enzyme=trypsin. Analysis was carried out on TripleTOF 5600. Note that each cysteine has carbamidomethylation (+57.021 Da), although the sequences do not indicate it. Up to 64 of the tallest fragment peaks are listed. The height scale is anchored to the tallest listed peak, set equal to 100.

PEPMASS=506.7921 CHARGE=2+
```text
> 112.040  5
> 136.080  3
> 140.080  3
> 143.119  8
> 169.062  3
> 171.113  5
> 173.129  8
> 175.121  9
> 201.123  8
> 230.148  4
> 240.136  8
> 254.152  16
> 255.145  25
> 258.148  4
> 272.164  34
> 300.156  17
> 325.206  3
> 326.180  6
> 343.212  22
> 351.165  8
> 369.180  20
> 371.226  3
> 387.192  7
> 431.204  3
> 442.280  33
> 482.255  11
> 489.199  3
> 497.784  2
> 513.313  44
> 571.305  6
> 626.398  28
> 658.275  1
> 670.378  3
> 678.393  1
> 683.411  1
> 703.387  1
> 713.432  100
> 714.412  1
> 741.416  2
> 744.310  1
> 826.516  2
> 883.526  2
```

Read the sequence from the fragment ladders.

The uncharged mass of the precursor at m/z 506.7921 (2+) is 1011.570 Da.

With water plus a proton (19.018) as the starting point, the y ladder from the C-terminus reads:
y1 175.121: +156.103 = R
y3 343.212: +168.091 = perhaps A + P (order unknown)
y4 442.280: +99.068 = V
y5 513.313: +71.033 = A
y6 626.398: +113.085 = L/I
y7 713.432: +87.034 = S
y8 826.516: +113.084 = L/I
y9 883.526: +57.010 = G
From the final y ion to the whole peptide (MH+): 129.05 = tentatively E

b series, read from the N-terminus, starting from a proton (1.007):
b 300.156: +299.149 = perhaps L/I + W (order unknown)
b 387.192: +87.036 = S
b 571.305: +184.113 = perhaps A + L/I (order unknown)
b 670.378: +99.073 = V
b 741.416: +71.038 = A
Delta mass, final b ion to full peptide (MH+ minus water): 253.15 = perhaps P + R (order unknown)

b 741.416 plus y 175.121 differs from the neutral mass plus two protons by 97.05 = P

From these steps alone: (129.05 Da)GLSLAVAPR. Any L could be I.

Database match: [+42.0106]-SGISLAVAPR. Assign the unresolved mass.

[+42.0106]-S accounts for the 129.05 gap (calc. 129.043).
Total: 1011.571 Da calculated, 1011.570 Da from the precursor.

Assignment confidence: confident
Annotated peaks:
m/z 175.121: y1 +R
m/z 343.212: y3 +AP
m/z 442.280: y4 +V
m/z 513.313: y5 +A
m/z 626.398: y6 +L
m/z 713.432: y7 +S
m/z 826.516: y8 +I
m/z 883.526: y9 +G
m/z 300.156: b3 +[+42.0106]-SGI
m/z 387.192: b4 +S
m/z 571.305: b6 +LA
m/z 670.378: b7 +V
m/z 741.416: b8 +A
m/z 255.145: y2-17
m/z 326.180: y3-17
m/z 169.062: b2-18
m/z 369.180: b4-18
m/z 482.255: b5-18
m/z 272.164: a3
m/z 497.784: precursor-18(2+)
m/z 143.119: internal GI-28
m/z 171.113: internal GI
m/z 173.129: internal IS-28
m/z 201.123: internal IS